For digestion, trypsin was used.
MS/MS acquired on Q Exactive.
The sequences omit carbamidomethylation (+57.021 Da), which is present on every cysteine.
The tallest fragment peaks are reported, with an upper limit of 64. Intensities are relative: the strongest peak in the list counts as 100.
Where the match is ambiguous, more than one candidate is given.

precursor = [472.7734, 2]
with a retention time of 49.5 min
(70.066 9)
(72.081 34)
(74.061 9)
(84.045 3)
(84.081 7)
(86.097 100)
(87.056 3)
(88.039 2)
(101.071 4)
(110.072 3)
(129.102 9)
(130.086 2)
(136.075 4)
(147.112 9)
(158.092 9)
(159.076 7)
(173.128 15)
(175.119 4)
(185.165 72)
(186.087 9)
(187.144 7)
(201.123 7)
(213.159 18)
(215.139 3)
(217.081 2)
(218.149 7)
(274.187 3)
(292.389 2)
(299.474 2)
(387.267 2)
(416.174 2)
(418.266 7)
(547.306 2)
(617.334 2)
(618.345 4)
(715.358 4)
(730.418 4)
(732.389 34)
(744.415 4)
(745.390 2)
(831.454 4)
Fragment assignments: 86.097 immonium L/I, 185.165 a2, 72.081 immonium V, 732.389 y7, 213.159 b2, 129.102 y1-H2O, 158.092 int(NA-CO), 74.061 immonium T, 186.087 int(NA), 147.112 y1, 201.123 y2-NH3, 418.266 y4, 84.081 immonium K-NH3, 218.149 y2, 715.358 y7-NH3, 618.345 y6, 831.454 y8, 84.045 immonium E-H2O, 87.056 immonium N, 130.086 y1-NH3, 547.306 y5, 416.174 int(NAET)
Call: LVNAETVAK (confidence 99%)
Mods: none
Elemental formula: C41H73N11O14
Protein: Glutamate dehydrogenase (GDH_2, B8C1E2)
Precursor neutral mass: 943.532 Da
Stretches of unproven order: T6-V7